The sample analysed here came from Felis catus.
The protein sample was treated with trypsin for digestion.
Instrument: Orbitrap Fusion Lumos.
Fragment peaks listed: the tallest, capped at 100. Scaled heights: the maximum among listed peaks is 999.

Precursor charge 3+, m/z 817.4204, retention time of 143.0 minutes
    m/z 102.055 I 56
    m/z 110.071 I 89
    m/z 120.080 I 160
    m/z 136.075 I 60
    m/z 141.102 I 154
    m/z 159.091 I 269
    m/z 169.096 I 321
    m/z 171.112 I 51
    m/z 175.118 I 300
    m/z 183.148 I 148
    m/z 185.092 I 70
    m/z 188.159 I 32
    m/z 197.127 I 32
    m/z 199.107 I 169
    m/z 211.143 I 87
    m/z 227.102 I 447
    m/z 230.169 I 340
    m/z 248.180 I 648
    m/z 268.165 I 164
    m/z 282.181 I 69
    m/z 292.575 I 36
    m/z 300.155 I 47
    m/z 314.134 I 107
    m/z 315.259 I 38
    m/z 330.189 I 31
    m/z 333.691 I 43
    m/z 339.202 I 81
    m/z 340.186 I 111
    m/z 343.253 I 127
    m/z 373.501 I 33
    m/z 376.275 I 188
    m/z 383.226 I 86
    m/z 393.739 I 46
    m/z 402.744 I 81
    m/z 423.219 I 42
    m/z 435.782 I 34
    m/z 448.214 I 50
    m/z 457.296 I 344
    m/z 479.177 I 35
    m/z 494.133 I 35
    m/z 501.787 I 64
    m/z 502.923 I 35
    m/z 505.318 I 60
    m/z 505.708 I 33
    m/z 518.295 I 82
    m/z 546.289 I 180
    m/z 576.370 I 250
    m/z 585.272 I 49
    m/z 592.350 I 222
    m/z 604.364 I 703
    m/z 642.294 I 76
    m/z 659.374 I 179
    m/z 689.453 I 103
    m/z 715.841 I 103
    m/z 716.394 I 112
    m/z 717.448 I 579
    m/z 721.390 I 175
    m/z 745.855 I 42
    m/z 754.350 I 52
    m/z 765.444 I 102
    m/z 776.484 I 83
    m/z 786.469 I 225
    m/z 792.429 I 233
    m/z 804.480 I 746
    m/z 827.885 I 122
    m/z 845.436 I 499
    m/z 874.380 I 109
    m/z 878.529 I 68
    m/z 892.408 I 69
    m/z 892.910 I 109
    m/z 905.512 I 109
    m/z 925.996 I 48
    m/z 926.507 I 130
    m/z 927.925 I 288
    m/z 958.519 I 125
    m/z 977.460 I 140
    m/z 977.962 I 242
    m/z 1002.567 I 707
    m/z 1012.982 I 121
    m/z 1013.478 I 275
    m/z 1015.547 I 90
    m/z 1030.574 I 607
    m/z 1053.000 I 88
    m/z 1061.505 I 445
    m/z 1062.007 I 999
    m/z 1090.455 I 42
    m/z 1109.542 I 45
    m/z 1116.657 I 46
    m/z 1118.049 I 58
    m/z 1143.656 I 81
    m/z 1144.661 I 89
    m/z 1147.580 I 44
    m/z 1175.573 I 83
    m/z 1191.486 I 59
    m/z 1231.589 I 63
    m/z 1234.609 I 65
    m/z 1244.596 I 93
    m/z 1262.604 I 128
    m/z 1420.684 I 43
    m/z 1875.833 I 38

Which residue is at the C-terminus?
Lysine (K).

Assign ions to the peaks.
376.275 [y1], 505.318 [y2], 592.350 [y3], 721.390 [y4], 792.429 [y5], 905.512 [y6], 1002.567 [y7], 501.787 [y7^2], 546.289 [b3], 659.374 [b4], 716.394 [b5], 845.436 [b6], 958.519 [b7], 1015.547 [b8], 1175.573 [b9], 1262.604 [b10], 1244.596 [b10-H2O], 518.295 [a3], 1147.580 [a9], 1234.609 [a10], 282.181 [int. PLA], 300.155 [int. IGE], 102.055 [immonium E], 159.091 [immonium W], 230.169 [intact tag]

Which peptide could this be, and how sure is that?
[+229.1629]-C[+57.0215]GVIGEIGC[+57.0215]SWPLAESEK[+229.1629]
Est. probability: 0.99

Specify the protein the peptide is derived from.
N-acetyltaurine hydrolase (PTER, A0ABI7YS32), residues 179 to 196.

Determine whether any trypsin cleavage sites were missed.
None.

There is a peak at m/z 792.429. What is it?
The peak at m/z 792.429 is assigned to y5, which represents the last 5 residues (AESEK), charge 1+.

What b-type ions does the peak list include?
b3, b4, b5, b6, b7, b8, b9 and b10.